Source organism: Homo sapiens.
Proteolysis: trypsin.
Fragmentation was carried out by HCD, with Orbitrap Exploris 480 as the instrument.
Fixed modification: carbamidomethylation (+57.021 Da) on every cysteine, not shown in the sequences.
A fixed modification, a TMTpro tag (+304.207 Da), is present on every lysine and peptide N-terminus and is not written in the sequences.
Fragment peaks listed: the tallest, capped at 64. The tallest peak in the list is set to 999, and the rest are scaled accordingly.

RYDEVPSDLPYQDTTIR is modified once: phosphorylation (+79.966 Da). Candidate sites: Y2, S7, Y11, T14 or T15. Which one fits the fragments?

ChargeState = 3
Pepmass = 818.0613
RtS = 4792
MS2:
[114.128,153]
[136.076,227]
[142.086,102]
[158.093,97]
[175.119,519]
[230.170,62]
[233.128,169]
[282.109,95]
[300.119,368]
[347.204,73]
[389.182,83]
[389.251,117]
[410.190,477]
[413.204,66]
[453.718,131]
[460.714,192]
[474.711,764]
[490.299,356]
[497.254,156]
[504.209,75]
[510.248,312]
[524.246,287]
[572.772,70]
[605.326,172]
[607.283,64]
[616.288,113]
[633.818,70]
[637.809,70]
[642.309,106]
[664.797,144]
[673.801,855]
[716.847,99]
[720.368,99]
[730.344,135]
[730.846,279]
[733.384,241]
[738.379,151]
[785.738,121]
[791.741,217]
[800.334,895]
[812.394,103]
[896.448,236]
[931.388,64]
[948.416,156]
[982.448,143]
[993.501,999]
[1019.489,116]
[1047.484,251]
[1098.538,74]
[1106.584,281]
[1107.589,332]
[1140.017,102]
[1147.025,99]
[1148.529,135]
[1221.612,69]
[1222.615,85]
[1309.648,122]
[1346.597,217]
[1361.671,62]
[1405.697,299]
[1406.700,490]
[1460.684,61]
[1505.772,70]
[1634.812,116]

Site = Y2; peptide = RY[+79.9663]DEVPSDLPYQDTTIR. The site that agrees with b3++ at 410.190, b4++ at 474.711 and y12+ at 1405.697 is Y2 and not S7. b4++ at 474.711, b8++ at 673.801 and y8+ at 993.501: consistent with Y2, not with Y11. When tested against b4++ at 474.711, b8++ at 673.801 and y8+ at 993.501, the placement at Y2 holds and the placement at T14 does not.

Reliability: 0.99
Ion assignments: 175.119 y1+ | 389.251 y3+ | 490.299 y4+ | 605.326 y5+ | 733.384 y6+ | 896.448 y7+ | 993.501 y8+ | 497.254 y8++ | 1106.584 y9+ | 1221.612 y10+ | 1405.697 y12+ | 410.190 b3++ | 948.416 b4+ | 474.711 b4++ | 1047.484 b5+ | 524.246 b5++ | 572.772 b6++ | 616.288 b7++ | 1346.597 b8+ | 673.801 b8++ | 730.344 b9++ | 158.093 y1-NH3+ | 931.388 b4-NH3+ | 607.283 b7-H2O++ | 664.797 b8-H2O++ | 1019.489 a5+ | 812.394 parent-NH3+++ | 282.109 PSD-H2O internal | 300.119 PSD internal | 389.182 PYQ internal | 413.204 EVPS internal | 504.209 PYQD internal | 136.076 imm(Y) | 1107.589 y9+ M+1 | 1222.615 y10+ M+1 | 1406.700 y12+ M+1